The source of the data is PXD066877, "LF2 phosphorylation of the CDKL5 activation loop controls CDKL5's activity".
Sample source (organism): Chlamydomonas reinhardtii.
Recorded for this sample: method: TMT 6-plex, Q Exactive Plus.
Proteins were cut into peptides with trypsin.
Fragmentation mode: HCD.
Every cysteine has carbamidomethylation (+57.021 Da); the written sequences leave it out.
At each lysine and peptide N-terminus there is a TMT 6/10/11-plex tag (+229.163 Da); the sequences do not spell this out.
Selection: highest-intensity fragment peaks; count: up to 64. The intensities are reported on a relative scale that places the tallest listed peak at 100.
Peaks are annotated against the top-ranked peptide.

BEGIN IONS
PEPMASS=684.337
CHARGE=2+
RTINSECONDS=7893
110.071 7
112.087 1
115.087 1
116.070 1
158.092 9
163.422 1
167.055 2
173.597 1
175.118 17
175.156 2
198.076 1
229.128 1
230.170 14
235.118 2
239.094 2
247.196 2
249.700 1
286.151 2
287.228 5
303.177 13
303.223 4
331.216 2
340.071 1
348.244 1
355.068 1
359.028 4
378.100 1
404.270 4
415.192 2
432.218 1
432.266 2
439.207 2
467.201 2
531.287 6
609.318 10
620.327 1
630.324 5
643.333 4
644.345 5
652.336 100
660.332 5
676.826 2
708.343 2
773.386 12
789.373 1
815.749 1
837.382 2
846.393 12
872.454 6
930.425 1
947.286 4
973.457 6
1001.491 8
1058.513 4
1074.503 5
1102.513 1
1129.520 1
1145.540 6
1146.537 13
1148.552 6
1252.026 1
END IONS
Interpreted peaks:
175.118	y(1)
303.177	y(3)
432.218	y(4)
531.287	y(5)
660.332	y(6)
789.373	y(7)
331.216	b(1)
432.266	b(2)
708.343	b(4)
837.382	b(5)
158.092	y(1)-NH3
229.128	y(2)-NH3
286.151	y(3)-NH3
415.192	y(4)-NH3
973.457	y(9)-CH4SO
644.345	b(4)-CH4SO
773.386	b(5)-CH4SO
872.454	b(6)-CH4SO
1001.491	b(7)-CH4SO
1058.513	b(8)-CH4SO
303.223	a(1)
404.270	a(2)
652.336	p-CH4SO++
112.087	R-NH3 immonium
230.170	whole tag
Possible sequences: {"TTM[+15.9949]EEVEGAR": 0.99}
Chemical formula: C52[13C]4H95N14[15N]O22S | Explained intensity: 66% | Backbone bonds with an ion: 8 of 9 | Protein match: AAA+ ATPase domain-containing protein (CHLRE_14g627576v5, A0A2K3CYE9) | Position in protein: 851-860 | Species: Chlamydomonas reinhardtii | Stretches of unproven order: G8-A9